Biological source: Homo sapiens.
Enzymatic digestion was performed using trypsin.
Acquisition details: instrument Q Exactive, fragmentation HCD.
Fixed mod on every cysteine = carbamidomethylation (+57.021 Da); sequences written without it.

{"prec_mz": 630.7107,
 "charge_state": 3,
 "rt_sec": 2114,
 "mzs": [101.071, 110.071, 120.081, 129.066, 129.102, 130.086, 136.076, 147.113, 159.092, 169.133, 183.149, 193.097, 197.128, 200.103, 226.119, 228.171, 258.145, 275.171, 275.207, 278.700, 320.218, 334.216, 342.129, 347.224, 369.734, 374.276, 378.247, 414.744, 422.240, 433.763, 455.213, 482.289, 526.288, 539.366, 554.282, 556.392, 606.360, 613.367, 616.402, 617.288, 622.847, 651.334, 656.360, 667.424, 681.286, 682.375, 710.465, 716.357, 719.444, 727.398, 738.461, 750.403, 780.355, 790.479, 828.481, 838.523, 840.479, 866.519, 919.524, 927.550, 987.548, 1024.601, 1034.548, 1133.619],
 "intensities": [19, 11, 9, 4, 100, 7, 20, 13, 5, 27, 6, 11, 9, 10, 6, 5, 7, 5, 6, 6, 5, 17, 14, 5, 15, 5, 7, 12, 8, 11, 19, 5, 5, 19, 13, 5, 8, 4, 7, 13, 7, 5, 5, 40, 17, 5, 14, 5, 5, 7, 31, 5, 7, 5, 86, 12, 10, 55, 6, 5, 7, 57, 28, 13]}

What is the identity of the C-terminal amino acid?
Lysine (K).

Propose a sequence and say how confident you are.
IRVGLQAQPVPDEIVKK (0.99)

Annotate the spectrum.
y1-H2O 129.102 | y7 828.481 | y9 1024.601 | b8 866.519 | b6 667.424 | b7 738.461 | internal-PV-CO 169.133 | b5 539.366 | internal-PDEI 455.213 | imm Q 101.071 | b6++ 334.216 | b7++ 369.734 | internal-PDE 342.129 | a7 710.465 | internal-PDEIV 554.282 | y1 147.113 | a8 838.523 | y7++ 414.744 | b8++ 433.763 | internal-QA 200.103 | internal-PV 197.128 | internal-QPVP 422.240 | y5 616.402 | y1-NH3 130.086 | internal-QP 226.119 | y2 275.207 | internal-VK 228.171 | internal-PDEIVK 682.375 | b9++ 482.289 | internal-PVPDEI 651.334 | y3 374.276 | y8 927.550